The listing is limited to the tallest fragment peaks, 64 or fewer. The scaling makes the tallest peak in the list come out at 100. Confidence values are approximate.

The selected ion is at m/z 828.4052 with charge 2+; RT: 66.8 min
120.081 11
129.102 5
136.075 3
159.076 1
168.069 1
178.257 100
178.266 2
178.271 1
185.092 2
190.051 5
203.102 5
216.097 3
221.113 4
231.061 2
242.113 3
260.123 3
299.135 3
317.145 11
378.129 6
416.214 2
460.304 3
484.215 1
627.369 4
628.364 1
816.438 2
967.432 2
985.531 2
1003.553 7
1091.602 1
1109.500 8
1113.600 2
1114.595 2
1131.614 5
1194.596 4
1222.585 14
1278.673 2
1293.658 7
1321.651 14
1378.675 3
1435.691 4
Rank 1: DDFFQGTRAALVGGTT
Estimated probability: 0.99
Chemical formula: C72H110N20O25
Precursor error: +0.5 ppm
Share of listed intensity explained: 47%
Protein: Dihydropyrimidinase-related protein 1 (CRMP1, Q14194)
Residues: 87-102
Neutral mass: 1654.796 Da
Ions assigned: y2 221.113, y11 1003.553, y12 1131.614, y13 1278.673, b2 231.061, b3 378.129, b8 967.432, b8(2+) 484.215, b10 1109.500, b11 1222.585, b12 1321.651, b13 1378.675, b14 1435.691, y2-18 203.102, y3-18 260.123, y4-18 317.145, y5-18 416.214, y12-18 1113.600, a11 1194.596, a12 1293.658, GT internal 159.076, GGT internal 216.097, immonium F 120.081, y12-18 iso1 1114.595

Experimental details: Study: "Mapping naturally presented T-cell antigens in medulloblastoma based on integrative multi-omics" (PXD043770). Sample source (organism): Homo sapiens. Experimental condition: material: brain tumor tissue; clinical group: medulloblastoma; extract: HLA class II immunoprecipitation (Tü39 and L243). The peptides were not produced by a protease digestion step. The fragmentation method was HCD, and the measurements were made on Orbitrap Fusion Lumos.